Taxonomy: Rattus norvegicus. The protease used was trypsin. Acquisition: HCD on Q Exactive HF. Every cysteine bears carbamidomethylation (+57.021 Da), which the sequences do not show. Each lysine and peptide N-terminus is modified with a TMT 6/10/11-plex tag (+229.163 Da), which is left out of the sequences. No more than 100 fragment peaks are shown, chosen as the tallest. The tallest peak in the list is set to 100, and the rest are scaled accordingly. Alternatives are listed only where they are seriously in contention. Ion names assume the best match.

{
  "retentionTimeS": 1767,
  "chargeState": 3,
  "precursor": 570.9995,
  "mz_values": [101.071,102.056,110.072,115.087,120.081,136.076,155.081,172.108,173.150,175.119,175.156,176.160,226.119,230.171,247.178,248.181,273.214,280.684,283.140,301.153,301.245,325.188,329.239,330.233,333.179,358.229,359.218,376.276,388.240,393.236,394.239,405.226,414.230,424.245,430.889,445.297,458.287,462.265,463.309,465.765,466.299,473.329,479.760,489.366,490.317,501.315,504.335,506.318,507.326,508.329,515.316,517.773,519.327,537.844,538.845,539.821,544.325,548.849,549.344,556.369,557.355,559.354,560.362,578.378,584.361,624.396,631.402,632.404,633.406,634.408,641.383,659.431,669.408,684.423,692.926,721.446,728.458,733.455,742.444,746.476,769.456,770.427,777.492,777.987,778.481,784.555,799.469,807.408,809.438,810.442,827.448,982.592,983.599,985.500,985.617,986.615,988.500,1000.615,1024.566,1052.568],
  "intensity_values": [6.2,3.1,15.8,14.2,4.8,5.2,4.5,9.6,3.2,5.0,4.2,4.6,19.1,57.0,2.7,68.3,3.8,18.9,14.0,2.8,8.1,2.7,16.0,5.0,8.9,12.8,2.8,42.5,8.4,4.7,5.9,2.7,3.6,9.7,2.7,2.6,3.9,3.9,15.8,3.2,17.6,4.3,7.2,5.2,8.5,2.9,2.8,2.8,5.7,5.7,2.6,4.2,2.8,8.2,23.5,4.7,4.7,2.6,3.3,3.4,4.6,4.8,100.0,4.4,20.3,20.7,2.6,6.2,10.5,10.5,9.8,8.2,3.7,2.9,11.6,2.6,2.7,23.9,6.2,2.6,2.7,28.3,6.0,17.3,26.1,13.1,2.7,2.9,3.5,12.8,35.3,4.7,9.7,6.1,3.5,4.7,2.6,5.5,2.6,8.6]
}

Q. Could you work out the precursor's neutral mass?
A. Neutral mass: 1709.977 Da; formula: (m/z − 1.00728) × 3.

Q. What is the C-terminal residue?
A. Lysine, i.e. K.

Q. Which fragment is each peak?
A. 376.28 y1 +K, 463.31 y2 +S, 560.36 y3 +P, 280.68 y3^2, 659.43 y4 +V, 388.24 b2 +AS, 584.36 b4 +PV, 641.38 b5 +G, 770.43 b6 +E, 827.45 b7 +G, 1052.57 b9 +PQ, 445.30 y2-18, 809.44 b7-18, 273.21 a1, 556.37 a4, 1024.57 a9, 283.14 int(GPQ), 325.19 int(PQV), 101.07 immonium Q, 102.06 immonium E, 230.17 cleaved tag

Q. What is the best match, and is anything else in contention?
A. ASPVGEGPQVPSK
Chance of being right: 99%

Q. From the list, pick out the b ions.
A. b2, b4, b5, b6, b7 and b9.

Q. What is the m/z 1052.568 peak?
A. For m/z 1052.568, the assignment is b9: the first 9 residues (ASPVGEGPQ), charge 1+.

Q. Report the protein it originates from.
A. Cdc42 effector protein 1 (Cdc42ep1, A1A5P0), residues 297 to 309.

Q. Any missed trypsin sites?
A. Count: 0.